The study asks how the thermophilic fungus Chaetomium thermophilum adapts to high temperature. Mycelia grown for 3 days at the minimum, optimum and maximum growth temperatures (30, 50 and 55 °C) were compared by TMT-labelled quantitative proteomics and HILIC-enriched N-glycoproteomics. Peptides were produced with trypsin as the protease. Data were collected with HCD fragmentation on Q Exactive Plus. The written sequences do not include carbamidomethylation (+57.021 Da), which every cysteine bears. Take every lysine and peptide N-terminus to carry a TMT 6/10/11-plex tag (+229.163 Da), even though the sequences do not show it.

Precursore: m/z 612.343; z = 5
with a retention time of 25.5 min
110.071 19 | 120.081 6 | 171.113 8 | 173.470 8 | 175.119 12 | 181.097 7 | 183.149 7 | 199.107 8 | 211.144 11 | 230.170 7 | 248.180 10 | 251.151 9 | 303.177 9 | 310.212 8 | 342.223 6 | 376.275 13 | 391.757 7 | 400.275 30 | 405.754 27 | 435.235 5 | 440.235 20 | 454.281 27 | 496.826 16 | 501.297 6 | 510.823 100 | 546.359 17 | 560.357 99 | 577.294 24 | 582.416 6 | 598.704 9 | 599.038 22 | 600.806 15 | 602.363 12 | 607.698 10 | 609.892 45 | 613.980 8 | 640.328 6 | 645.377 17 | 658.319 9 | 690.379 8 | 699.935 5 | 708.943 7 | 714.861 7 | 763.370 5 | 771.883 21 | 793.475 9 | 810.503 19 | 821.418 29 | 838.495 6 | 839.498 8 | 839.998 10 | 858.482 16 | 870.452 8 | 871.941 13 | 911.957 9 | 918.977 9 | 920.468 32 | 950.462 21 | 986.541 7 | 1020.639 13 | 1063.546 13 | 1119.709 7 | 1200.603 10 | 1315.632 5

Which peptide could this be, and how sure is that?
RDPLVPLVVPTVNLDHLEMIHHQR [almost certain, 99%]

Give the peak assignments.
mz,ion
110.07,imm(H)
171.11,internal-PT-CO
175.12,y(1)
181.10,internal-PT-H2O
183.15,internal-PL-CO
199.11,internal-PT
211.14,internal-PL
230.17,tag ion
251.15,b(2)++
303.18,y(2)
310.21,internal-PLV
405.75,b(5)++
440.24,y(3)
454.28,b(6)++
501.30,b(2)
510.82,b(7)++
560.36,b(8)++
577.29,y(4)
600.81,y(9)++
609.89,b(9)++
613.98,y(15)+++
640.33,internal-PTVNLD
658.32,y(10)++
690.38,y(5)
699.94,b(11)-H2O++
708.94,b(11)++
714.86,y(11)++
763.37,y(12)-NH3++
771.88,y(12)++
793.48,b(5)-NH3
810.50,b(5)
821.42,y(6)
871.94,y(14)++
911.96,y(15)-NH3++
920.47,y(15)++
950.46,y(7)
1020.64,b(7)
1063.55,y(8)
1119.71,b(8)
1200.60,y(9)
1315.63,y(10)